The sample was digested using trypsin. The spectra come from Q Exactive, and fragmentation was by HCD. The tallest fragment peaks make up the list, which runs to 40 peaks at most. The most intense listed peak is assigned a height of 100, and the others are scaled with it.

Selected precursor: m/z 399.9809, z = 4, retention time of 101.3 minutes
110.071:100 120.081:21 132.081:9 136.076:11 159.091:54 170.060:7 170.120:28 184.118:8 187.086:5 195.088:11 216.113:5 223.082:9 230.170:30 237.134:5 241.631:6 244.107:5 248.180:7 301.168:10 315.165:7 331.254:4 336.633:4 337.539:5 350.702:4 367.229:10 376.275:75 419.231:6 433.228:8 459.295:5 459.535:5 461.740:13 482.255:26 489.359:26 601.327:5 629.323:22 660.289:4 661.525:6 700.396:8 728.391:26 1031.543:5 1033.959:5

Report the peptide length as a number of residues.
9 residues in total.

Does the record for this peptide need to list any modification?
Yes, as follows: a TMT 6/10/11-plex tag on the N-terminus and a TMT 6/10/11-plex tag on K9.

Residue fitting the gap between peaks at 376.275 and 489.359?
The match is leucine or isoleucine (L/I): gap 113.084, residue mass 113.084.

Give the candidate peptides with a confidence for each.
[TMT6plex]-HDFVHGWIK[TMT6plex], near certain

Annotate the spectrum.
y1 +K[TMT6plex] 376.275
y2 +I 489.359
b1 +[TMT6plex]-H 367.229
b1++ 184.118
b2 +D 482.255
b2++ 241.631
b3 +F 629.323
b3++ 315.165
b4 +V 728.391
b5++ +H 433.228
b6++ +G 461.740
a3 601.327
a4 700.396
int HG 195.088
int GW-CO 216.113
int VH 237.134
int GW 244.107
Imm-H 110.071
Imm-F 120.081
Imm-W 159.091
intact tag 230.170

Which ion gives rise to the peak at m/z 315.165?
m/z 315.165 represents b3++, namely the first 3 residues (HDF), charge 2+.